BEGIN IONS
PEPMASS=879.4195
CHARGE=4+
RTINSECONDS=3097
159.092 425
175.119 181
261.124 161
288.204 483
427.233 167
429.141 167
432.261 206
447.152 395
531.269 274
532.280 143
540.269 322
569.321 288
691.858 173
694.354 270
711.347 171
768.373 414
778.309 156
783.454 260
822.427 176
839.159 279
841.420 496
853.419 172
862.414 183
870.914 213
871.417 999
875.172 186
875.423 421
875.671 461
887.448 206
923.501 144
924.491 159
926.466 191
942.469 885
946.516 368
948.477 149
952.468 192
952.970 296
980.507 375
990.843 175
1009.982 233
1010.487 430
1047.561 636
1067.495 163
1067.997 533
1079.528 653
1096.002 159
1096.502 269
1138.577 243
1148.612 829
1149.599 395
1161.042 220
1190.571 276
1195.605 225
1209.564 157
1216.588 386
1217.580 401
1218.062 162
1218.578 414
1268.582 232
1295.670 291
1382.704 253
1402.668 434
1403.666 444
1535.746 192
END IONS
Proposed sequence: YPIEHGIITNWD[Carbamidomethyl]DMEKIWHHTFYNELR
P(correct): 0.25
Runners-up: YPIEH[Carbamidomethyl]GIITNWDDMEKIWHHTFYNELR (0.25); YPIE[Carbamidomethyl]HGIITNWDDMEKIWHHTFYNELR (0.15); another sequence or form (0.35)
Same sequence; the site is what is uncertain.
Measured neutral mass: 3513.649 Da
What each peak is for the first candidate: 159.092 is W immonium | 175.119 is y1 | 261.124 is b2 | 288.204 is y2 | 540.269 is y8++ | 694.354 is y5 | 822.427 is y12++ | 841.420 is y6 | 875.172 is prec-NH3++++ | 875.423 is prec-NH3++++ 13C | 875.671 is prec-NH3++++ 13C2 | 923.501 is b8 | 942.469 is y7 | 952.468 is y14++ | 952.970 is y14++ 13C | 1009.982 is y15++ | 1010.487 is y15++ 13C | 1079.528 is y8 | 1096.002 is y16++ | 1096.502 is y16++ 13C | 1209.564 is b19-H2O++ | 1216.588 is y9 | 1218.578 is b19++ | 1402.668 is y10 | 1403.666 is y10 13C

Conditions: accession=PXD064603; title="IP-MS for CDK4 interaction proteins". Derived from Homo sapiens. Flag immunoprecipitation-mass spectrometry was used to find proteins that interact with CDK4, seeking deubiquitinases that control CDK4 stability. HEK-293T cells were transfected with Flag-tagged CDK4 or an empty Flag vector and the anti-Flag pull-downs were compared. The enzyme used for digestion was trypsin. MS instrument: Orbitrap Fusion Lumos | fragmentation: HCD.